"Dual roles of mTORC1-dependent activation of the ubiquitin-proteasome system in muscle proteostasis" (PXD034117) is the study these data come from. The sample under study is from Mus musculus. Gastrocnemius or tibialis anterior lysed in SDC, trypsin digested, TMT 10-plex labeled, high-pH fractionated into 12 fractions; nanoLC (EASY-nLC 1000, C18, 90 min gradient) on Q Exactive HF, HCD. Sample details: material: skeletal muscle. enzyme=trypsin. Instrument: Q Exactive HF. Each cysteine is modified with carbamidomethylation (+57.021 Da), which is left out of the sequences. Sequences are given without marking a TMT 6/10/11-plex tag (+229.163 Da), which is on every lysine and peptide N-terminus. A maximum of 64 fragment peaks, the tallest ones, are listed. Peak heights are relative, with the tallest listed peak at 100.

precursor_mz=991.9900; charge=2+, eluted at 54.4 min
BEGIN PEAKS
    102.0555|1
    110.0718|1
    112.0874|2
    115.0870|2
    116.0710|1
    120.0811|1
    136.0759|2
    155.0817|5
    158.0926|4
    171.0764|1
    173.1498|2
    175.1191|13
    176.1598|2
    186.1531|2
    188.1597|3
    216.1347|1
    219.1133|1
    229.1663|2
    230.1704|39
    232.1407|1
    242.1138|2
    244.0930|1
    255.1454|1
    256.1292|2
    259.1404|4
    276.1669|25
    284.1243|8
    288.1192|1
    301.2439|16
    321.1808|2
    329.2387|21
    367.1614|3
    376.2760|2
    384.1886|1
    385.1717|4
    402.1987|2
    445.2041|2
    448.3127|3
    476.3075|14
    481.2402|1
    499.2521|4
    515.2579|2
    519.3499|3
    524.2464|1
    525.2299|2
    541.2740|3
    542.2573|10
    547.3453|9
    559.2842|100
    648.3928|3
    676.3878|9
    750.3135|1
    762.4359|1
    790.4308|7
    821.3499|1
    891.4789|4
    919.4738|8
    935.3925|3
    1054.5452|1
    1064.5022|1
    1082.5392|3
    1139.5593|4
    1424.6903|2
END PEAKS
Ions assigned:
102.0555,imm(E)
112.0874,imm(R-NH3)
120.0811,imm(F)
136.0759,imm(Y)
155.0817,internal-PG
158.0926,y1-NH3+
175.1191,y1+
219.1133,internal-FA
230.1704,whole tag
244.0930,internal-EN
259.1404,y2-NH3+
276.1669,y2+
284.1243,internal-PGE
288.1192,internal-GET
301.2439,a1+
329.2387,b1+
385.1717,internal-PGET
445.2041,y4-NH3+
448.3127,a2+
476.3075,b2+
519.3499,a3+
524.2464,y10-NH3++
541.2740,y5-H2O+
542.2573,y5-NH3+
547.3453,b3+
559.2842,y5+
648.3928,a4+
676.3878,b4+
762.4359,a5+
790.4308,b5+
891.4789,a6+
919.4738,b6+
1054.5452,a7+
1064.5022,y10+
1082.5392,b7+
1139.5593,b8+
1424.6903,b11+
Proposed peptide: VFAENEYGIGDPGETR
Estimated confidence: 99%
Chemical formula: C84[13C]4H132N21[15N]O30
Calculated mass: 1981.9584 Da
Precursor mass error: +3.5 ppm
Neutral mass: 1981.965 Da
Order taken from the database: I9-D11, P12-E14